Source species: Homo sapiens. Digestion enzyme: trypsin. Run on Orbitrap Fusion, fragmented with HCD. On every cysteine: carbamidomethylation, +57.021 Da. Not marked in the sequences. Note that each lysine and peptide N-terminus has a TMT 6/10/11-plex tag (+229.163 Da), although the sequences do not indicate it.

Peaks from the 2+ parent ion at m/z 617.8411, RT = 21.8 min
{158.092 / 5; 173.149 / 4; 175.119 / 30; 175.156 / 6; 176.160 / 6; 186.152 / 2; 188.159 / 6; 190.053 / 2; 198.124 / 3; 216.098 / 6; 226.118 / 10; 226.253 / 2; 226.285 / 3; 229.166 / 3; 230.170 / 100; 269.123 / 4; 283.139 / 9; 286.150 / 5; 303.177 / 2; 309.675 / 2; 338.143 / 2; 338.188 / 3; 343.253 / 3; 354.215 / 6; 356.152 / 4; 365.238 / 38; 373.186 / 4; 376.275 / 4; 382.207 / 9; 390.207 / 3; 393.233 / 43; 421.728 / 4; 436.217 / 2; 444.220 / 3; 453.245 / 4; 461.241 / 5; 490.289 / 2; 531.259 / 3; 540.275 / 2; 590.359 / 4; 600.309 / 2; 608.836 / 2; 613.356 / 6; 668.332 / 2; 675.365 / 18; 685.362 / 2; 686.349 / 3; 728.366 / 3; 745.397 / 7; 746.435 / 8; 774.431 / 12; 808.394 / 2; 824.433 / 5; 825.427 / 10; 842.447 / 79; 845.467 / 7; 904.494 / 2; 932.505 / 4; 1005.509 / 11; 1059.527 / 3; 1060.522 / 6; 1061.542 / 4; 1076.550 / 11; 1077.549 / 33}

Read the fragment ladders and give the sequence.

A precursor at m/z 617.8411 with charge 2+ means a neutral mass of 1233.668 Da.

With water plus a proton (19.018) as the starting point, the y ladder from the C-terminus reads:
y1 175.119: +156.101 = R
y2 303.177: +128.058 = Q
y3 390.207: +87.030 = S
y4 461.241: +71.034 = A
y(n) 745.397: +284.156 = a gap that could be Q + R
y(n) 842.447: +97.050 = P
From the last y ion to the intact peptide (MH+): 392.23 = Y with the terminal +229.16

b series from the N-terminal end, starting value H+ (1.007):
b1 393.233: +392.226 = Y with the terminal +229.16
b2 490.289: +97.056 = P
b4 675.365: +185.076 = a gap that could be A + N, or G + Q
b5 774.431: +99.066 = V
b6 845.467: +71.036 = A
b7 932.505: +87.038 = S
Whole peptide (MH+, less water) minus the last b ion: 284.16 = a gap that could be Q + R

What the steps support is YP<185.076>VASQR; they leave the rest open.

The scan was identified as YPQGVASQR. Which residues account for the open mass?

The gap of 185.076 is QG, calculated 185.080.
Its calculated mass is 1233.667 Da, and the precursor gives 1233.668.

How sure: 99%
Explained peaks: 175.12 = y1; 303.18 = y2; 390.21 = y3; 461.24 = y4; 745.40 = y7; 842.45 = y8; 421.73 = y8^2; 393.23 = b1; 490.29 = b2; 675.37 = b4; 774.43 = b5; 845.47 = b6; 932.51 = b7; 158.09 = y1-NH3; 286.15 = y2-NH3; 373.19 = y3-NH3; 444.22 = y4-NH3; 600.31 = y6-NH3; 728.37 = y7-NH3; 824.43 = y8-H2O; 825.43 = y8-NH3; 365.24 = a1; 590.36 = a3; 746.44 = a5; 608.84 = precursor-H2O^2; 198.12 = internal-PQ-CO; 216.10 = internal-SQ; 226.12 = internal-PQ; 283.14 = internal-PQG; 382.21 = internal-PQGV; 453.25 = internal-PQGVA; 540.28 = internal-PQGVAS; 230.17 = cleaved tag